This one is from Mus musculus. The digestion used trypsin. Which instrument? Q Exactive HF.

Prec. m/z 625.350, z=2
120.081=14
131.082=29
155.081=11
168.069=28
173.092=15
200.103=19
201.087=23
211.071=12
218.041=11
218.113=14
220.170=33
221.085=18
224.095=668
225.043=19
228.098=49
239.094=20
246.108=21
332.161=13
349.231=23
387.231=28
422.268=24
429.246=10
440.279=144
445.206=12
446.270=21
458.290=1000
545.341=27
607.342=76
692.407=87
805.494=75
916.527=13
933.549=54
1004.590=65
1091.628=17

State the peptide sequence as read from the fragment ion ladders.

The 2+ precursor ion, m/z 625.350, has neutral mass 1248.685 Da.

y ladder as read from the C-terminus, with water plus a proton (19.018) as the base:
y ion 446.270: +427.252 = an unresolved gap
y ion 545.341: +99.071 = V
y ion 692.407: +147.066 = F
y ion 805.494: +113.087 = L/I
y ion 933.549: +128.055 = Q
y ion 1004.590: +71.041 = A
y ion 1091.628: +87.038 = S
From the last y ion to the whole peptide (MH+): 158.06 = T with the terminal +57.02

b series read N-terminus first; origin at a proton (1.007):
b2 246.108: +245.101 = a gap consistent with M + N
b4 445.206: +199.098 = a gap consistent with A + Q

From these steps alone: (+57.02)-TSAQLFV[427.252]. Mass does not tell L from I, so L stands for either.

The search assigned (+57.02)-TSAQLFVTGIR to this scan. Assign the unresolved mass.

427.252 Da is TGIR, whose residues add up to 427.254.
The whole peptide comes to 1248.683 Da, against 1248.685 measured.

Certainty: 0.90
What each peak is: 692.407 -> y6 | 805.494 -> y7 | 1004.590 -> y9 | 933.549 -> y8 | 228.098 -> b2-H2O | 131.082 -> a1 | 545.341 -> y5 | 446.270 -> y4 | 246.108 -> b2 | 1091.628 -> y10 | 218.113 -> a2 | 120.081 -> imm(F) | 916.527 -> y8-NH3 | 445.206 -> b4 | 429.246 -> y4-NH3